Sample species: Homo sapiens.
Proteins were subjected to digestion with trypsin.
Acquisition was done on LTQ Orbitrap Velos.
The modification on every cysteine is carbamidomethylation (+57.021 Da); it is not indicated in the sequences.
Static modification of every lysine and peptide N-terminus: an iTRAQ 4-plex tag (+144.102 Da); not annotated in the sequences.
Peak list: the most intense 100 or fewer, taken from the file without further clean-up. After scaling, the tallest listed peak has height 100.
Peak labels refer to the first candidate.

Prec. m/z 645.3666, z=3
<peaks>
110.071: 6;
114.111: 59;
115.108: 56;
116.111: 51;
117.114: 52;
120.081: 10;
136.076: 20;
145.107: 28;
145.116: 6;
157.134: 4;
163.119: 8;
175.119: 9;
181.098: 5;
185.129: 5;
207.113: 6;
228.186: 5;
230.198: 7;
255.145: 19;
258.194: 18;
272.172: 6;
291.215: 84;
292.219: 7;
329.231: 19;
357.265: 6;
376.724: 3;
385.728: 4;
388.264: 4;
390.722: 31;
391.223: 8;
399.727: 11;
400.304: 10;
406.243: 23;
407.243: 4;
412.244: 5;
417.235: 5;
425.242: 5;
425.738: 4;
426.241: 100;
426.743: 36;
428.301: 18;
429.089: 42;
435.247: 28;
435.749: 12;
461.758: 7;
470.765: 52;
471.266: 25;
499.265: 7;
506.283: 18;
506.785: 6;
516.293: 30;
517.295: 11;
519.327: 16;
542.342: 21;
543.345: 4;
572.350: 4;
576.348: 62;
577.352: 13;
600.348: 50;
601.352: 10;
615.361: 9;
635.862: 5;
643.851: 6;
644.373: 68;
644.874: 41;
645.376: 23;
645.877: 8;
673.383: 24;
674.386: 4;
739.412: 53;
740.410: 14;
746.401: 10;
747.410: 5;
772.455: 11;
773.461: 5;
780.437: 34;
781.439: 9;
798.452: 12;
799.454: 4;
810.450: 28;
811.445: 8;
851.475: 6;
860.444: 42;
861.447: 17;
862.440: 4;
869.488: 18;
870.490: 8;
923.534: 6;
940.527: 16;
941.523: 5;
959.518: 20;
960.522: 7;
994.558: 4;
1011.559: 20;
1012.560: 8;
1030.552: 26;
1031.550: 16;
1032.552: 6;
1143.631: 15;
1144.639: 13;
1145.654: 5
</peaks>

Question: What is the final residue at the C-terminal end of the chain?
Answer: K (lysine).

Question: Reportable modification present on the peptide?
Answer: No modification to report.

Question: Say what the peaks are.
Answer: 291.22 y1+ | 576.35 y4+ | 114.11 tag reporter | 115.11 tag reporter | 739.41 y5+ | 117.11 tag reporter | 116.11 tag reporter | 600.35 b4+ | 780.44 b6-H2O+ | 810.45 y6+ | 406.24 y2+ | 136.08 immonium Y | 1011.56 b9+ | 869.49 b7+ | 519.33 y3+ | 940.53 b8+ | 740.41 y5+ M+1 | 577.35 y4+ M+1 | 798.45 b6+ | 601.35 b4+ M+1 | 781.44 b6-H2O+ M+1 | 870.49 b7+ M+1 | 1012.56 b9+ M+1 | 292.22 y1+ M+1 | 923.53 y7+ | 357.27 b2+ | 851.48 b7-H2O+ | 941.52 b8+ M+1 | 572.35 a4+ | 799.45 b6+ M+1 | 407.24 y2+ M+1

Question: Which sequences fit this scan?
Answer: VINEPTAAALAYGLDK - almost certain

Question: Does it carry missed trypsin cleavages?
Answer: There are none.